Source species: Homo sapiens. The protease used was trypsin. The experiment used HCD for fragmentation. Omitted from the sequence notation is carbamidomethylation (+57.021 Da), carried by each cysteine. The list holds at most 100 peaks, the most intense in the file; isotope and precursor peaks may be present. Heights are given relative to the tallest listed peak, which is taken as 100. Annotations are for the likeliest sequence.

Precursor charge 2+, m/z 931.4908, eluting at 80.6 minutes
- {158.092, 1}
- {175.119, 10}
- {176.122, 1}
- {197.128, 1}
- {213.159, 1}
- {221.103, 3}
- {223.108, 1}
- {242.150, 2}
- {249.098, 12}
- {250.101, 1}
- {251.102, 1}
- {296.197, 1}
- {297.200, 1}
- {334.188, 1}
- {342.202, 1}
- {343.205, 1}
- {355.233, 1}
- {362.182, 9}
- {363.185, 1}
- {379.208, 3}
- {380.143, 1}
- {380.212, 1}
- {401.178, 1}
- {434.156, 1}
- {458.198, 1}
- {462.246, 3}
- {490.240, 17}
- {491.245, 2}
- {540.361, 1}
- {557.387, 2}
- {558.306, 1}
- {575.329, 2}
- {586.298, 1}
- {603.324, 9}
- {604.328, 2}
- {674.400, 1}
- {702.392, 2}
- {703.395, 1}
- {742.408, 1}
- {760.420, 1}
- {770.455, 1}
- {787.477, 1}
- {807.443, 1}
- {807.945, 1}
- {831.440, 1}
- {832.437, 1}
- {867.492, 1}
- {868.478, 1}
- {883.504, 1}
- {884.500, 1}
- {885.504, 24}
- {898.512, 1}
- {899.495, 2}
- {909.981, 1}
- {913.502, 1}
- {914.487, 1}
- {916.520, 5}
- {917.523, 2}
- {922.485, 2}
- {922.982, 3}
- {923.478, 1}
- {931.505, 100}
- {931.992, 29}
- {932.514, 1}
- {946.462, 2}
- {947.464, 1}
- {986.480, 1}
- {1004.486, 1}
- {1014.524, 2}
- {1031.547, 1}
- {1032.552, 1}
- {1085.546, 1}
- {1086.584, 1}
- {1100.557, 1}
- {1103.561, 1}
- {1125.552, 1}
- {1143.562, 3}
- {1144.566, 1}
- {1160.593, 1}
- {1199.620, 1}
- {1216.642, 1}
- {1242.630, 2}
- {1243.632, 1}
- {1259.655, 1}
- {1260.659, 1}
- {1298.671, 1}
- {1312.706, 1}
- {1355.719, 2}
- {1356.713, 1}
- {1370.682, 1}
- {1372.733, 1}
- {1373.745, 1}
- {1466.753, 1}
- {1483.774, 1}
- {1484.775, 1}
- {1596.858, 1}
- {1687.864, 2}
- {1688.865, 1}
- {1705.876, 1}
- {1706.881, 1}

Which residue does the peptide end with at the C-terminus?
R = arginine.

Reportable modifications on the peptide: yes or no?
Yes, it has cyclisation to pyroglutamate on the N-terminus.

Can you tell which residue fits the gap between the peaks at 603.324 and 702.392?
The gap is 99.068, which matches valine (V), residue mass 99.068.

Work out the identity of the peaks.
y1 +R (175.119); y4 +LLR (557.387); y6 +TE (787.477); y7 +E (916.520); y8 +D (1031.547); y9 +E (1160.593); y10 +V (1259.655); y11 +L (1372.733); y13^2 +LQ (807.443); b2 +[Gln->pyro-Glu]-QH (249.098); b3 +L (362.182); b4 +Q (490.240); b5 +L (603.324); b6 +V (702.392); b7 +E (831.440); b8 +D (946.462); b14 (1687.864); y1-NH3 (158.092); y4-NH3 (540.361); y6-NH3 (770.455); y7-H2O (898.512); y7-NH3 (899.495); y8-NH3 (1014.524); y9-NH3 (1143.562); y10-NH3 (1242.630); y11-NH3 (1355.719); y12-NH3 (1483.774); y13-NH3 (1596.858); b5-NH3 (586.298); a2 (221.103); a3 (334.188); a4 (462.246); a5 (575.329); a6 (674.400); precursor-H2O^2 (922.485); precursor-NH3^2 (922.982); int. LV (213.159); int. LQ (242.150); int. LVE (342.202); int. LQL (355.233); int. HLQ (379.208); y1 iso1 (176.122); b2 iso1 (250.101); b3 iso1 (363.185); int. HLQ iso1 (380.212); b4 iso1 (491.245); b5 iso1 (604.328); b6 iso1 (703.395); y13^2 iso1 (807.945); b7 iso1 (832.437); y7 iso1 (917.523); precursor-NH3^2 iso1 (923.478); b8 iso1 (947.464); y8 iso1 (1032.552); y9-NH3 iso1 (1144.566); y10-NH3 iso1 (1243.632); y10 iso1 (1260.659); y11-NH3 iso1 (1356.713); y11 iso1 (1373.745); y12-NH3 iso1 (1484.775); b14 iso1 (1688.865)

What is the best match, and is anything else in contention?
[Gln->pyro-Glu]-QHLQLVEDETELLRR
Probability: 99%
Also possible: n/a

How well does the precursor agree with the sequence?
A theoretical m/z of 931.4920 puts the error at -1.2 ppm.

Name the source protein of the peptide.
Microtubule cross-linking factor 3 (MTCL3, Q5TF21), residues 647 to 661.